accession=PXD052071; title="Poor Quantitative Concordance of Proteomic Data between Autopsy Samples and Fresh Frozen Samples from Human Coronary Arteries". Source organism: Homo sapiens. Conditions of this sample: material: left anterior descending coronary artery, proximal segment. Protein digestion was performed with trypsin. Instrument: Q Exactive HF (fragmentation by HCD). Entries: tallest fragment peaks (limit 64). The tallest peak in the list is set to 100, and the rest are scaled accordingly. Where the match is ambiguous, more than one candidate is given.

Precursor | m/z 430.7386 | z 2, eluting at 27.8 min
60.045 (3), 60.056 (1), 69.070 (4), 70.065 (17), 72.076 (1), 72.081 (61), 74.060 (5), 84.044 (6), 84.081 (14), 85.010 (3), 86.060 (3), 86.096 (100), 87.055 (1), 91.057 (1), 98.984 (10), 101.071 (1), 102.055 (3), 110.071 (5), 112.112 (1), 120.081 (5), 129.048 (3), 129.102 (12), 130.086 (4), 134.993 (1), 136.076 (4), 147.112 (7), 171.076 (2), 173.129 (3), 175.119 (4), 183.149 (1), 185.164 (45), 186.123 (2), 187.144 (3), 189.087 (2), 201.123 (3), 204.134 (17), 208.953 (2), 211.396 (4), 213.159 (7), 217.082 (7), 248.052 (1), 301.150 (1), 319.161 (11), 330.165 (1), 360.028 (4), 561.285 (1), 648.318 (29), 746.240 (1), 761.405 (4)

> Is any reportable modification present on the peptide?
Yes, namely deamidation on N6.

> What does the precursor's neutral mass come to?
Mass (neutral) 859.463 Da, computed as (m/z − 1.00728) × 2.

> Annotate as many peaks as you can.
* 86.096 = immonium L/I
* 72.081 = immonium V
* 185.164 = a2+
* 648.318 = y6+
* 204.134 = y2+
* 84.081 = immonium K-NH3
* 129.102 = y1-H2O+
* 319.161 = y3+
* 217.082 = SE internal
* 213.159 = b2+
* 147.112 = y1+
* 84.044 = immonium E-H2O
* 130.086 = y1-NH3+
* 761.405 = y7+
* 173.129 = IS-CO internal
* 102.055 = immonium E
* 201.123 = IS internal
* 60.045 = immonium S
* 189.087 = SE-CO internal
* 186.123 = y2-H2O+
* 301.150 = y3-H2O+
* 330.165 = ISE internal
* 561.285 = y5+

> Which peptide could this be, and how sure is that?
* VISELN(deam)GK	0.99

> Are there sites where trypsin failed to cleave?
None.

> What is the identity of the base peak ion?
m/z 86.096: immonium L/I, the immonium ion of leucine or isoleucine.

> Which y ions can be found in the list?
y1, y2, y3, y5, y6 and y7.